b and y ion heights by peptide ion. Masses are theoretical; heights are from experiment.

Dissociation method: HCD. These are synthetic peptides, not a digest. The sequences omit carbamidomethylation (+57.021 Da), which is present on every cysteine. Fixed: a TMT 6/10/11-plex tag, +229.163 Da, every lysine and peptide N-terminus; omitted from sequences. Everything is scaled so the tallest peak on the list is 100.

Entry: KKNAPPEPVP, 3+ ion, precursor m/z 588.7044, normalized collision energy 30
mz[116.071] = 83 y1
mz[312.192] = 8 y3
mz[529.868] = 3 b3^2
mz[565.387] = 25 b4^2
mz[613.913] = 5 b5^2
mz[635.340] = 3 y6
mz[726.961] = 85 b7^2
mz[775.487] = 12 b8^2
mz[825.021] = 100 b9^2
mz[1129.766] = 3 b4

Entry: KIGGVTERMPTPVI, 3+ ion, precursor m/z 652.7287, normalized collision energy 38
mz[132.102] = 27 y1
mz[231.170] = 36 y2
mz[294.218] = 85 b1^2
mz[328.223] = 97 y3
mz[350.760] = 48 b2^2
mz[379.270] = 36 b3^2
mz[407.781] = 58 b4^2
mz[457.315] = 58 b5^2
mz[507.839] = 39 b6^2
mz[526.324] = 15 y5
mz[572.361] = 51 b7^2
mz[587.428] = 18 b1
mz[650.411] = 51 b8^2
mz[700.512] = 6 b2
mz[715.931] = 24 b9^2
mz[764.458] = 12 b10^2
mz[813.465] = 18 y7
mz[814.982] = 100 b11^2
mz[863.508] = 6 b12^2
mz[913.042] = 18 b13^2
mz[942.508] = 6 y8
mz[1043.555] = 27 y9
mz[1142.624] = 6 y10
mz[1199.645] = 9 y11
mz[1256.667] = 45 y12
mz[1369.751] = 21 y13

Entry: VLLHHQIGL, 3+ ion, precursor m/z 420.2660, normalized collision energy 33
mz[132.102] = 32 y1
mz[189.123] = 27 y2
mz[329.239] = 13 b1
mz[346.736] = 9 b4^2
mz[415.266] = 69 b5^2
mz[442.323] = 24 b2
mz[479.295] = 100 b6^2
mz[535.837] = 6 b7^2
mz[555.407] = 35 b3
mz[564.348] = 11 b8^2
mz[692.466] = 76 b4
mz[829.525] = 6 b5

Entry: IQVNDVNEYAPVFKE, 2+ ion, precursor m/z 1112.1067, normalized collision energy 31
mz[343.254] = 46 b1
mz[471.313] = 44 b2
mz[505.318] = 30 y2
mz[570.381] = 32 b3
mz[652.387] = 33 y3
mz[684.424] = 10 b4
mz[799.451] = 62 b5
mz[848.508] = 100 y5
mz[898.520] = 24 b6
mz[919.545] = 29 y6
mz[1012.562] = 12 b7
mz[1038.580] = 26 b14^2
mz[1082.608] = 16 y7
mz[1141.605] = 18 b8
mz[1211.651] = 9 y8
mz[1304.668] = 17 b9
mz[1325.694] = 12 y9
mz[1375.706] = 25 b10
mz[1424.762] = 14 y10

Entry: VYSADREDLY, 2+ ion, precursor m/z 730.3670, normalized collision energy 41
mz[182.081] = 21 y1
mz[295.165] = 5 y2
mz[329.239] = 88 b1
mz[461.253] = 26 b6^2
mz[492.302] = 56 b2
mz[525.775] = 12 b7^2
mz[579.334] = 70 b3
mz[583.288] = 100 b8^2
mz[650.371] = 54 b4
mz[695.336] = 83 y5
mz[765.398] = 100 b5
mz[810.363] = 6 y6
mz[881.400] = 14 y7
mz[968.432] = 46 y8
mz[1131.495] = 55 y9

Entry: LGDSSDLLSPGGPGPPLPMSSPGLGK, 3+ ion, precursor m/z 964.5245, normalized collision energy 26
mz[376.276] = 17 y1
mz[433.297] = 17 y2
mz[551.810] = 33 y9^2
mz[700.456] = 67 y5
mz[705.405] = 67 y12^2
mz[782.442] = 50 y14^2
mz[874.520] = 17 y7
mz[887.990] = 67 y17^2
mz[917.478] = 17 b7
mz[1030.562] = 50 b8
mz[1102.613] = 100 y9
mz[1117.594] = 83 b9
mz[1328.690] = 50 b12
mz[1482.764] = 17 b14

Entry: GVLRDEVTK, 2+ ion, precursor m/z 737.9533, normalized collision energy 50
mz[287.192] = 100 b1
mz[376.276] = 20 y1
mz[385.740] = 2 b5^2
mz[386.260] = 95 b2
mz[477.323] = 13 y2
mz[499.344] = 38 b3
mz[550.319] = 1 b8^2
mz[576.392] = 6 y3
mz[655.445] = 13 b4
mz[705.434] = 5 y4
mz[770.472] = 16 b5
mz[820.461] = 3 y5
mz[899.515] = 8 b6
mz[998.583] = 2 b7
mz[1099.631] = 2 b8

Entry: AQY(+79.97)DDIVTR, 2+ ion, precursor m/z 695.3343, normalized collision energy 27
mz[175.119] = 39 y1
mz[276.167] = 23 y2
mz[301.207] = 18 b1
mz[375.235] = 17 y3
mz[429.266] = 8 b2
mz[488.319] = 100 y4
mz[603.346] = 48 y5
mz[787.323] = 37 b4
mz[902.349] = 88 b5
mz[1015.434] = 17 b6
mz[1089.461] = 7 y8
mz[1114.502] = 27 b7
mz[1215.550] = 7 b8

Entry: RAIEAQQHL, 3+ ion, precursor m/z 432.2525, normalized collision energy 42
mz[132.102] = 5 y1
mz[193.639] = 18 b1^2
mz[229.158] = 10 b2^2
mz[269.161] = 34 y2
mz[285.700] = 9 b3^2
mz[350.221] = 100 b4^2
mz[385.740] = 48 b5^2
mz[397.219] = 1 y3
mz[449.769] = 93 b6^2
mz[457.308] = 9 b2
mz[513.798] = 17 b7^2
mz[525.278] = 2 y4
mz[570.393] = 5 b3
mz[699.435] = 40 b4
mz[770.472] = 29 b5
mz[898.531] = 20 b6
mz[1026.589] = 1 b7

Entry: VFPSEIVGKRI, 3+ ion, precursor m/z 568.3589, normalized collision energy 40
mz[329.239] = 81 b1
mz[401.279] = 35 y5^2
mz[457.821] = 65 y6^2
mz[476.307] = 70 b2
mz[614.385] = 95 y9^2
mz[660.392] = 17 b4
mz[687.919] = 83 y10^2
mz[702.482] = 9 y4
mz[708.437] = 11 b9^2
mz[789.434] = 100 b5
mz[801.551] = 16 y5
mz[902.518] = 19 b6
mz[1130.709] = 9 y8
mz[1227.762] = 24 y9

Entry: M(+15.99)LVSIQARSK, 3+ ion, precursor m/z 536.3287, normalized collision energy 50
mz[310.208] = 3 y3^2
mz[345.727] = 6 y4^2
mz[376.276] = 57 y1
mz[377.206] = 27 b1
mz[409.756] = 5 y5^2
mz[463.308] = 100 y2
mz[466.298] = 24 y6^2
mz[490.290] = 18 b2
mz[509.814] = 11 y7^2
mz[559.348] = 14 y8^2
mz[589.358] = 14 b3
mz[615.890] = 14 y9^2
mz[619.409] = 3 y3
mz[676.390] = 11 b4
mz[690.446] = 8 y4
mz[818.505] = 12 y5
mz[931.589] = 7 y6
mz[1018.621] = 24 y7
mz[1117.689] = 8 y8

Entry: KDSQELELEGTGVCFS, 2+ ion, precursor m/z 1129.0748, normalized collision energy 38
mz[253.118] = 12 y2
mz[413.149] = 26 y3
mz[587.428] = 26 b1
mz[701.403] = 100 b8^2
mz[702.455] = 59 b2
mz[765.924] = 97 b9^2
mz[789.487] = 9 b3
mz[794.435] = 44 b10^2
mz[844.959] = 15 b11^2
mz[873.470] = 24 b12^2
mz[917.546] = 21 b4
mz[923.004] = 3 b13^2
mz[1046.588] = 44 b5
mz[1159.672] = 26 b6
mz[1288.715] = 50 b7
mz[1401.799] = 15 b8
mz[1530.842] = 12 b9
mz[1587.863] = 6 b10

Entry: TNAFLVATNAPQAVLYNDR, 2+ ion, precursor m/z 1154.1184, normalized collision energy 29
mz[175.119] = 53 y1
mz[331.218] = 18 b1
mz[404.189] = 7 y3
mz[445.261] = 16 b2
mz[516.298] = 38 b3
mz[567.252] = 17 y4
mz[663.366] = 63 b4
mz[680.336] = 24 y5
mz[681.344] = 4 y12^2
mz[776.450] = 89 b5
mz[779.405] = 8 y6
mz[850.442] = 11 y7
mz[875.519] = 100 b6
mz[946.556] = 49 b7
mz[1047.604] = 21 b8
mz[1075.553] = 67 y9
mz[1146.590] = 28 y10
mz[1161.646] = 24 b9
mz[1232.684] = 57 b10
mz[1260.633] = 29 y11
mz[1361.681] = 54 y12
mz[1432.718] = 100 y13
mz[1457.795] = 4 b12
mz[1528.832] = 5 b13
mz[1531.786] = 62 y14
mz[1627.901] = 14 b14
mz[1644.870] = 39 y15
mz[1740.985] = 5 b15
mz[1791.939] = 22 y16
mz[1977.019] = 9 y18